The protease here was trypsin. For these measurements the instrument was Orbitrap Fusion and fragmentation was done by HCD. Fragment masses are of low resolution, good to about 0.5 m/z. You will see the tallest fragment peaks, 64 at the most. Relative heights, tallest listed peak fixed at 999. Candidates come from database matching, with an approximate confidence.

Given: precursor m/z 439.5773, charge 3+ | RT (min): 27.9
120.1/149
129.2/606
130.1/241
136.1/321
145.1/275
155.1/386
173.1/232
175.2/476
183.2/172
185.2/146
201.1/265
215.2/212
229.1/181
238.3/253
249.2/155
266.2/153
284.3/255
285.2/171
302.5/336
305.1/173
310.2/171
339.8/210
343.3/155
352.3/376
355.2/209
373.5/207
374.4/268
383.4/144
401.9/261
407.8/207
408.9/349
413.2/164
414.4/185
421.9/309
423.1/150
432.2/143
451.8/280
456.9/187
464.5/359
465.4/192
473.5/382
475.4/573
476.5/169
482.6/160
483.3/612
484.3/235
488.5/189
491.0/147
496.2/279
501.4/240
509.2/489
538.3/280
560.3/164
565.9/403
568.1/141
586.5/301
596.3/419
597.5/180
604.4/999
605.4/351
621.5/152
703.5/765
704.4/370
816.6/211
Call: QATAEIVETAKR, confident, 99%
Molecular formula: C55H97N17O20
Precursor error: +0.4 ppm
Intensity explained: 42%
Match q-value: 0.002
Measured neutral mass: 1315.710 Da
Cleavage: one end was not made by the enzyme
What each peak is: y5 (604.4) | y6 (703.5) | b5-H2O (483.3) | y4 (475.4) | y9++ (509.2) | y1 (175.2) | y8++ (473.5) | y6++ (352.3) | y6 iso1 (704.4) | y5 iso1 (605.4) | y7++ (408.9) | b8++ (421.9) | y3 (374.4) | y4++ (238.3) | b5 (501.4) | y7 (816.6) | b4-NH3 (355.2) | b2-NH3 (183.2) | y4 iso1 (476.5)